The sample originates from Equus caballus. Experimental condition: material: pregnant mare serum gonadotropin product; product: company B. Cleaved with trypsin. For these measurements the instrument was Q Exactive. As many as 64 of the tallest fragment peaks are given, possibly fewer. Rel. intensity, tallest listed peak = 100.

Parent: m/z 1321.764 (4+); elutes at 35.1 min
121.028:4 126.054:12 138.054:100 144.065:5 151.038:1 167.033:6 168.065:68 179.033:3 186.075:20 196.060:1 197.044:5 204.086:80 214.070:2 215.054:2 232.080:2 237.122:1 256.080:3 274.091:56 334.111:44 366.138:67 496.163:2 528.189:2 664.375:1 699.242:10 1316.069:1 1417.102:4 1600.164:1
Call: no reliable match
Measured neutral mass: 5283.027 Da